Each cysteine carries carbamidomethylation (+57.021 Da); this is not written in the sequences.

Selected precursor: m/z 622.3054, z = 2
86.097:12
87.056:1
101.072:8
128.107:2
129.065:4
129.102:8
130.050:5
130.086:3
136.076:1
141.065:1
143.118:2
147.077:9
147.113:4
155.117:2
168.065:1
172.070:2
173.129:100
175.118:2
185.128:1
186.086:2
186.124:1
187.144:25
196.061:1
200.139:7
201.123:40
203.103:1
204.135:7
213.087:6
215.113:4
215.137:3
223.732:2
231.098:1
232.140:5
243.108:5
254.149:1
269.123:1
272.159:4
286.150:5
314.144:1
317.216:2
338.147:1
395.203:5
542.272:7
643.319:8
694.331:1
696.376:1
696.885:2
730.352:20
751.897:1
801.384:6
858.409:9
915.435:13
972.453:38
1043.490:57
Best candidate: SIAGGGASTFYGR, probability 0.99
Monoisotopic mass: 1242.5993 Da
Intensity explained: 76%
Assigned peaks:
ion	m/z
imm L/I	86.097
int AG-28	101.072
int AG	129.065
imm Y	136.076
int GGG	172.070
a2	173.129
y1	175.118
int IA	185.128
int AGG	186.086
b2	201.123
y2-17	215.113
y2	232.140
int AGGG	243.108
b3-18	254.149
b3	272.159
y3	395.203
y4	542.272
y5	643.319
y6	730.352
y7	801.384
y8	858.409
y9	915.435
y10	972.453
y11	1043.490

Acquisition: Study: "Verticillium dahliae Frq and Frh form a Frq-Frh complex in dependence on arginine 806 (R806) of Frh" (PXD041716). Organism: Verticillium dahliae JR2. Sample conditions: strain: JR2; material: mycelium; medium: simulated xylem medium; time: 2 days; extract: GFP pull-down eluate. The proteins underwent trypsin digestion. The mass spectrometer was Q Exactive HF. Charge deconvolution was applied to those fragments whose charge was readable.